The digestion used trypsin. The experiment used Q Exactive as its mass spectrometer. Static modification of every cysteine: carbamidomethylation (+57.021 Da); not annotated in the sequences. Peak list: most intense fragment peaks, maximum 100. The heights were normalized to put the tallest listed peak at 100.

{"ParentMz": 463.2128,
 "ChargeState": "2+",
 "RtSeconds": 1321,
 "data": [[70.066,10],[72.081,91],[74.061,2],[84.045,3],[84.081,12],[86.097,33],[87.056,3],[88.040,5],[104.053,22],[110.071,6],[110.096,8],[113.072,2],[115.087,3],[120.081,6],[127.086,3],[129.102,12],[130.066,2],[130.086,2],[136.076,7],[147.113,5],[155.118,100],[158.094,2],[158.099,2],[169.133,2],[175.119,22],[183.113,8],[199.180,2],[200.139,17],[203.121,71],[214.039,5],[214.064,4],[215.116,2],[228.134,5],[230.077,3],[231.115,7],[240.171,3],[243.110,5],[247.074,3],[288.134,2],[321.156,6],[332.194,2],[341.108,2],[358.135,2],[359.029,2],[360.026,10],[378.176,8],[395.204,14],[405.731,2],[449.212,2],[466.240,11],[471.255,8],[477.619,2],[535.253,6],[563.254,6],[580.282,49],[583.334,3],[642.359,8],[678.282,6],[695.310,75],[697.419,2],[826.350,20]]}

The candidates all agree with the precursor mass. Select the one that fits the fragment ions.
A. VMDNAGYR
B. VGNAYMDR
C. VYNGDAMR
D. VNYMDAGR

VMDNAGYR (A). b and y ions that find a matching peak: 7 for A, 2 for B, 2 for C and 2 for D.

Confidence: confident, 99%
What each peak is: 72.081 [Imm-V], 87.056 [Imm-N], 88.040 [Imm-D], 104.053 [Imm-M], 136.076 [Imm-Y], 158.094 [y1-NH3], 175.119 [y1], 203.121 [a2], 230.077 [DN internal], 231.115 [b2], 243.110 [NAG internal], 247.074 [MD internal], 321.156 [y2-NH3], 358.135 [DNAG internal], 378.176 [y3-NH3], 395.204 [y3], 449.212 [y4-NH3], 466.240 [y4], 563.254 [y5-NH3], 580.282 [y5], 678.282 [y6-NH3], 695.310 [y6], 826.350 [y7]